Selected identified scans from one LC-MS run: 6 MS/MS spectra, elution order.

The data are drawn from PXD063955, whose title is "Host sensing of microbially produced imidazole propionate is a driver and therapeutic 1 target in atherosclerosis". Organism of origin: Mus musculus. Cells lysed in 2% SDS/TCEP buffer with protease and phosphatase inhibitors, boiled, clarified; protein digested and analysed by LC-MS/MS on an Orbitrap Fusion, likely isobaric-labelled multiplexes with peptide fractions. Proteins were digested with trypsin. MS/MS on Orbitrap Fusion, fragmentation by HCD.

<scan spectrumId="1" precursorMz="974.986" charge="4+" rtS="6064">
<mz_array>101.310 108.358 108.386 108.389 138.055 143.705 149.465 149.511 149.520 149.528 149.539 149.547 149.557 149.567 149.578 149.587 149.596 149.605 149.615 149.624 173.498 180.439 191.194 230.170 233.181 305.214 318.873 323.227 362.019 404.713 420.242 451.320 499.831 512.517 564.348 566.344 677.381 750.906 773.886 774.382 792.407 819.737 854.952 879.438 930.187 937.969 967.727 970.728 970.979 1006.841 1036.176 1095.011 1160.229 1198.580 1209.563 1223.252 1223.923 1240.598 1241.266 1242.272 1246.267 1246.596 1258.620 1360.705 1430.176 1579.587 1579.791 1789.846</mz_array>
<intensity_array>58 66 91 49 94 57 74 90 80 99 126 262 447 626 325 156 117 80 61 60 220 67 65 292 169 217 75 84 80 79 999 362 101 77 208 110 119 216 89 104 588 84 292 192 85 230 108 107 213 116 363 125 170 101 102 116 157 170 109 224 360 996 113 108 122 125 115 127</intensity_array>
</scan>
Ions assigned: y1 (451.320); y2 (566.344); y3^2+ (499.831); y4^2+ (564.348); y7^2+ (750.906); y13^2+ (1095.011); y18^3+ (1006.841); b1 (420.242); b4 (677.381); b5 (792.407); b6 (879.438); b11^2+ (854.952); parent-17^4+ (970.728); intact tag (305.214); parent-17^4+ 13C (970.979)
Candidates, best first:
* (+304.21)-N(+0.98)GSLDSPGK(+304.21)QDAEDEEDEEDEK(+304.21)DK(+304.21) [90%]
Modifications: a TMTpro tag on the N-terminus, deamidation on N1, a TMTpro tag on K9, a TMTpro tag on K22 and a TMTpro tag on K24 | Matched intensity: 32% | From protein: Nuclear migration protein nudC (Nudc, O35685) | Location: 134-157

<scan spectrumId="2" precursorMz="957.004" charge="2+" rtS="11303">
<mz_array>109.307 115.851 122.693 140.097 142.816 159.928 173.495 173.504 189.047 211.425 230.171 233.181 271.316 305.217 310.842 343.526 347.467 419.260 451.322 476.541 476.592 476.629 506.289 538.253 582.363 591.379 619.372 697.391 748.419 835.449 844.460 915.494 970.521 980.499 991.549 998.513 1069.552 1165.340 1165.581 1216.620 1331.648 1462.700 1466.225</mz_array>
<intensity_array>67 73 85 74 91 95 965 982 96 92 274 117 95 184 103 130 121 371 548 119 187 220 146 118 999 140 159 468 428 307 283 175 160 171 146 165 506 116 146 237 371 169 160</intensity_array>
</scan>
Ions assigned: y1 (451.322); y2 (582.363); y3 (697.391); y4 (844.460); y5 (915.494); y7 (1165.581); b1 (419.260); b2 (506.289); b3 (619.372); b4 (748.419); b5 (835.449); b6 (998.513); b7 (1069.552); b8 (1216.620); b9 (1331.648); b10 (1462.700); b6-18 (980.499); a3 (591.379); a6 (970.521); intact tag (305.217)
Candidates, best first:
* (+304.21)-NSLESYAFN(+0.98)MK(+304.21) [99%]
Modifications: a TMTpro tag on the N-terminus, deamidation on N9 and a TMTpro tag on K11 | Matched intensity: 58% | From protein: Heat shock cognate 71 kDa protein (Hspa8, P63017) | Location: 540-550

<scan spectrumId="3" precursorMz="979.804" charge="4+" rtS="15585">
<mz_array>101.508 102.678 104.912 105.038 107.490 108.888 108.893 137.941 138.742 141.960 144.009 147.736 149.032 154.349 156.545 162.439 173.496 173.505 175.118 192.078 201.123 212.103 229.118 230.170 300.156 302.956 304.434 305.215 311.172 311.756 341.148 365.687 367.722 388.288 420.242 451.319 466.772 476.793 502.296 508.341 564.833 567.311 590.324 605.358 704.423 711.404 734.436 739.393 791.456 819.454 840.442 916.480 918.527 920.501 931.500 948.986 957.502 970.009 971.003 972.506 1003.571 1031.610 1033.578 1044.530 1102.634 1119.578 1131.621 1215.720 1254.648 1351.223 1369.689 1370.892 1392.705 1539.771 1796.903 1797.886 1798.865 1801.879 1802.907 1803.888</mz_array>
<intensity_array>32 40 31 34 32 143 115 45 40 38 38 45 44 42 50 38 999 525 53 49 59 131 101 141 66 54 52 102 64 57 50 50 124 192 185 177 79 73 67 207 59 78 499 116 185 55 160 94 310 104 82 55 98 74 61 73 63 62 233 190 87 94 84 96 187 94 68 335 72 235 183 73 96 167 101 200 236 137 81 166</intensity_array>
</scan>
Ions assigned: y1 (451.319); y2 (508.341); y4 (734.436); y4^2+ (367.722); y5 (791.456); y6 (920.501); y7 (1033.578); y16^2+ (1131.621); y20^2+ (1351.223); b4 (704.423); b6 (918.527); b7 (1031.610); b8 (1102.634); b9 (1215.720); b13-17^2+ (819.454); DLA internal (300.156); PNV internal (311.172); K(+304.21)GD internal (605.358); intact tag (305.215)
Candidates, best first:
* VK(+304.21)GDVDLALPNVEGDLK(+304.21)GPEIDIEGPEGK(+304.21) [90%]
Modifications: a TMTpro tag on K2, a TMTpro tag on K17 and a TMTpro tag on K29 | Matched intensity: 28% | From protein: AHNAK nucleoprotein (Ahnak, E9Q616) | Location: 4251-4279

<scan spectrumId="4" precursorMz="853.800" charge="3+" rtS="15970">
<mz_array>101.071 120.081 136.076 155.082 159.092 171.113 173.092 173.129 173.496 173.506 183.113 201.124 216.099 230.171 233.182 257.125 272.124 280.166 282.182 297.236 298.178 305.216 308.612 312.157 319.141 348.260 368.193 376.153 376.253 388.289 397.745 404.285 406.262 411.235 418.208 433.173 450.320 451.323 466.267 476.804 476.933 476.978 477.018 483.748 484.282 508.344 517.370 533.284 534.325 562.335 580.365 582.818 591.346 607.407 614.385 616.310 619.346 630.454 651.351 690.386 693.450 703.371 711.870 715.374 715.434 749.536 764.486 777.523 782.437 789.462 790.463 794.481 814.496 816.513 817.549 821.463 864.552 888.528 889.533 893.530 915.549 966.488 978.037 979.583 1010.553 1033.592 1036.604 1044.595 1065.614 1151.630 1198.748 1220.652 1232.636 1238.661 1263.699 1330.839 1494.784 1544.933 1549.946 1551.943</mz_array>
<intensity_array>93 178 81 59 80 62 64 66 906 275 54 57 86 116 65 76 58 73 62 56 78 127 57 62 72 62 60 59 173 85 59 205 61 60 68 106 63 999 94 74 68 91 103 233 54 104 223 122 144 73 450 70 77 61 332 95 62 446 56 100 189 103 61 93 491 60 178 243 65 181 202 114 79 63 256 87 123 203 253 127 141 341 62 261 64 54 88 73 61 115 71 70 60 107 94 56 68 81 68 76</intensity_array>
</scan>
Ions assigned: y1 (451.323); y2 (580.365); y3 (693.450); y4 (764.486); y5 (893.530); y7 (1065.614); b1 (404.285); b2 (517.370); b3 (630.454); b4 (777.523); b5 (864.552); b6 (979.583); b7 (1036.604); b8 (1151.630); b9 (1238.661); b12 (1494.784); b9-18 (1220.652); QGA internal (257.125); AEA internal (272.124); imm Q (101.071); imm F (120.081); intact tag (305.216)
Candidates, best first:
* (+304.21)-VLLFSDGN(+0.98)SQGATAEAIEK(+304.21) [95%]
Modifications: a TMTpro tag on the N-terminus, deamidation on N8 and a TMTpro tag on K19 | Matched intensity: 34% | From protein: Collagen alpha-1(VI) chain (Col6a1, Q04857) | Location: 936-954

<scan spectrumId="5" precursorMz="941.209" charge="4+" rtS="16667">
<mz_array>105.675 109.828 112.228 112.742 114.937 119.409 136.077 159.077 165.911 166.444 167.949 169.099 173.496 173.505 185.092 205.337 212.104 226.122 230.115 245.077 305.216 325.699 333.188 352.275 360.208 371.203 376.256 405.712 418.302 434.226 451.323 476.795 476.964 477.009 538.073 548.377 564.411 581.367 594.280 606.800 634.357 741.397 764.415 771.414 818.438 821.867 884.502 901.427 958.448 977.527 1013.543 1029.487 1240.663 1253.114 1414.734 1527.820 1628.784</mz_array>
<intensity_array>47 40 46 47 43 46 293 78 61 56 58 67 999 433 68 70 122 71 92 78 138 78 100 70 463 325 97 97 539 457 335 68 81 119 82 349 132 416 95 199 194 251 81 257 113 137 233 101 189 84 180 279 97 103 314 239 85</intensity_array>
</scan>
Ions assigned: y3 (333.188); y6 (634.357); y7 (771.414); y8 (884.502); y9 (1013.543); y11 (1240.663); y13 (1414.734); y14 (1527.820); y14^2+ (764.415); b1 (418.302); b2 (581.367); b3 (741.397); b4 (901.427); b5 (958.448); b6 (1029.487); y18-17^2+ (977.527); AGT-18 internal (212.104); AGT internal (230.115); imm Y (136.077); intact tag (305.216)
Candidates, best first:
* (+304.21)-IYC(+57.02)C(+57.02)GAGTAADTDMTTQLISSNLELHSLTTGR [90%]
Modifications: a TMTpro tag on the N-terminus, carbamidomethylation on C3 and carbamidomethylation on C4 | Matched intensity: 42% | From protein: Proteasome subunit beta type-7 (Psmb7, P70195) | Location: 84-115

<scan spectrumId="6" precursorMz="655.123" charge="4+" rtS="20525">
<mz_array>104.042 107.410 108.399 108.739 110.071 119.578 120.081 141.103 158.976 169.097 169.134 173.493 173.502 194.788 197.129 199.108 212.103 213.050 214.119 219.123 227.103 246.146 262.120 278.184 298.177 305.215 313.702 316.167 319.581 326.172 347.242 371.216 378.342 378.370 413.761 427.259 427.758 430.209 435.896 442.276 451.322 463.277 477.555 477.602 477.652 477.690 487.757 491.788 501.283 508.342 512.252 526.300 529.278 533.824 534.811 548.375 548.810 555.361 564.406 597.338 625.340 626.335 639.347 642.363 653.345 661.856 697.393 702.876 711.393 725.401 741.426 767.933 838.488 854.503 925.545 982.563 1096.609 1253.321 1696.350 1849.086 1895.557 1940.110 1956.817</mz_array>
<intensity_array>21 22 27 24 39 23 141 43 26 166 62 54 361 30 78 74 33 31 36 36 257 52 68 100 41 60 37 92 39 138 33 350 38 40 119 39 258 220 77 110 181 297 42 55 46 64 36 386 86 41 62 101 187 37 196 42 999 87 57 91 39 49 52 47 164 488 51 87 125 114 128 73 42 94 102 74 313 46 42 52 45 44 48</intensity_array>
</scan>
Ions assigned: y2 (246.146); b1 (442.276); b2 (555.361); b2^2+ (278.184); b3^2+ (313.702); b4 (741.426); b4^2+ (371.216); b5 (854.503); b5^2+ (427.758); b6 (925.545); b6^2+ (463.277); b7 (982.563); b7^2+ (491.788); b8 (1096.609); b8^2+ (548.810); b9^2+ (597.338); b10^2+ (661.856); b11^2+ (711.393); b12^2+ (767.933); b10-17^2+ (653.345); b11-17^2+ (702.876); PA-28 internal (141.103); PA internal (169.097); PV-28 internal (169.134); PV internal (197.129); PE-28 internal (199.108); NP internal (212.103); NV internal (214.119); PE internal (227.103); FN internal (262.120); PAF internal (316.167); PEV internal (326.172); PAFN internal (430.209); PAFNV internal (529.278); PVPAFN internal (626.335); PAFNVI internal (642.363); imm H (110.071); imm F (120.081); intact tag (305.215)
Candidates, best first:
* (+304.21)-HIADLAGNPEVILPVPAFNVIN [99%]
Modifications: a TMTpro tag on the N-terminus | Matched intensity: 70%